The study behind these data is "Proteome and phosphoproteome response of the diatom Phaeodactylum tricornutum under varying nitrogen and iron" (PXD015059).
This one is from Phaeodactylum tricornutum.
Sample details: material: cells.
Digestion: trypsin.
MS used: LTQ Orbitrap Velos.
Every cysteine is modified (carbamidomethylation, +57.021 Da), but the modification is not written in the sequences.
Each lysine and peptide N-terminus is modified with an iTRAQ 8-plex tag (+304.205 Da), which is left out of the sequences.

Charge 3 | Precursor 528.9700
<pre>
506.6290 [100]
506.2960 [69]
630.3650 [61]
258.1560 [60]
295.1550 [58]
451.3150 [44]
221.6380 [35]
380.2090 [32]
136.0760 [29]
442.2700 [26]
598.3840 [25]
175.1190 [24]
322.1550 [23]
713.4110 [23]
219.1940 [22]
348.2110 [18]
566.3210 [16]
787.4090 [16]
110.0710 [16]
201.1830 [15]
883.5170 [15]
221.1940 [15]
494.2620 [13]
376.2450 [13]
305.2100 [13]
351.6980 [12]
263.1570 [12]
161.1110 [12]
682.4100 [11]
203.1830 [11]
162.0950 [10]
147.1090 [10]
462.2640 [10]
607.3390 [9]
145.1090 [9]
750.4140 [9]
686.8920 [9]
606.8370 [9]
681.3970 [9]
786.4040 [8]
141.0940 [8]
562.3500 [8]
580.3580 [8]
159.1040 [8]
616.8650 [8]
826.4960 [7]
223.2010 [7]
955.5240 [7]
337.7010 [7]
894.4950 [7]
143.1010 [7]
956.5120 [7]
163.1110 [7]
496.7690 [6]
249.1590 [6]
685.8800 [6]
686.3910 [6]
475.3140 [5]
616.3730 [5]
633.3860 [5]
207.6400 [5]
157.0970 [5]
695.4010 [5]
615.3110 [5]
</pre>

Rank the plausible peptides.
HM(+15.99)LGLDFK
ID confidence: 0.99

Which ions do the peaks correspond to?
295.1550 b2²⁺ | 451.3150 y1 | 221.6380 b1²⁺ | 380.2090 b4²⁺ | 442.2700 b1 | 598.3840 y2 | 713.4110 y3 | 110.0710 imm H | 883.5170 y5 | 494.2620 b6²⁺ | 305.2100 cleaved tag | 351.6980 b3²⁺ | 826.4960 y4 | 695.4010 y3-H2O

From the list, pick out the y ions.
y1, y2, y3, y4 and y5.

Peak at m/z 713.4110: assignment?
m/z 713.4110 is assigned as y3, that is, the last 3 residues (DFK), charge 1+.